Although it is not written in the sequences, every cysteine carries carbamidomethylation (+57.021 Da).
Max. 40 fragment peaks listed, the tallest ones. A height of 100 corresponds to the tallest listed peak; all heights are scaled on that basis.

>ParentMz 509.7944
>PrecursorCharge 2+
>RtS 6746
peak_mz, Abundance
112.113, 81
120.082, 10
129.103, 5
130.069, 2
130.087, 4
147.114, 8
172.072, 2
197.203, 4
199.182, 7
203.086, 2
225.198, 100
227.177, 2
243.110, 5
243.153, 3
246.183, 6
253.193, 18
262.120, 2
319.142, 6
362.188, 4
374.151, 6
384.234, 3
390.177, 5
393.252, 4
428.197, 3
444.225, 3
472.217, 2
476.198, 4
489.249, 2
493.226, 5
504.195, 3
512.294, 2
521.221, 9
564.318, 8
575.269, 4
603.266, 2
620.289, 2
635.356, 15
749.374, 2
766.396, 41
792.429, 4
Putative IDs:
- [+26.0157]-LIMAGNFVK (confidence 85%)
- none of these (confidence 15%)
Theoretical neutral mass: 1017.5681 Da
Precursor error: +6.0 ppm
Intensity explained: 84%
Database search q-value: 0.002
Residues the ladder does not order: L1-I2
Fragment ions:
112.113: a_1
120.082: immonium F
129.103: y_1-H2O
130.087: y_1-NH3
147.114: y_1
172.072: int GN
203.086: int MA
225.198: a_2
243.110: int AGN
246.183: y_2
253.193: b_2
262.120: int NF
319.142: int GNF
374.151: int MAGN
384.234: b_3
390.177: int AGNF
393.252: y_3
512.294: b_5
564.318: y_5
635.356: y_6
749.374: y_7-NH3
766.396: y_7

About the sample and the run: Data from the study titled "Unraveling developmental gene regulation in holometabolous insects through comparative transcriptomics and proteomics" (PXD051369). organism=Bombyx mori. Sample conditions: material: whole animal; time: egg, freshly laid (white); stage: egg. Digestion: trypsin. MS instrument: Orbitrap Exploris 480 | fragmentation: HCD.